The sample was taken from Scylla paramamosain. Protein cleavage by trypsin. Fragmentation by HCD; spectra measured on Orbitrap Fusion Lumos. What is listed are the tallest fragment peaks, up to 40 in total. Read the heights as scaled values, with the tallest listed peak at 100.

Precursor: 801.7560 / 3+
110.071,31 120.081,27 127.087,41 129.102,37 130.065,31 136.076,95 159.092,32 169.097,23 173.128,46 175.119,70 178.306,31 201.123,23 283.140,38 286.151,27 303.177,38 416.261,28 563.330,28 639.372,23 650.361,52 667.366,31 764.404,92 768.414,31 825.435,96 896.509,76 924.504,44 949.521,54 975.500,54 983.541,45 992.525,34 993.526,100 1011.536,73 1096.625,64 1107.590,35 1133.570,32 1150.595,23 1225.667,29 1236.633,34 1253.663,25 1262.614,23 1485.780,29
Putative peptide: RLGPGWTGVSIESAGK[Carbamyl]NSFIQR
Assignment confidence: 90%
Modified residues: carbamylation on K16
Molecular formula: C105H167N33O32
Calculated mass: 2402.2455 Da
Precursor error: +0.3 ppm
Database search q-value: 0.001
From protein: DnaJ homolog subfamily C member 10 (O3P69_013691, A0AAW0SR35)
Residues: 144-165
Protein's organism: Scylla paramamosain
Measured neutral mass: 2402.246 Da
Fragment annotation: {"immonium F": 120.081, "b2-NH3^2+": 127.087, "immonium W": 159.092, "internal SI-CO": 173.128, "y1": 175.119, "internal SI": 201.123, "y2-NH3": 286.151, "y2": 303.177, "y3": 416.261, "y4": 563.330, "a6": 639.372, "y5": 650.361, "b6": 667.366, "y6": 764.404, "b7": 768.414, "b8": 825.435, "a9": 896.509, "b9": 924.504, "y8-NH3": 975.500, "a10": 983.541, "y8": 992.525, "b10-H2O": 993.526, "b10": 1011.536, "b11-NH3": 1107.590, "y10-NH3": 1133.570, "y10": 1150.595, "a12": 1225.667, "b12-NH3": 1236.633, "b12": 1253.663, "y11-NH3": 1262.614}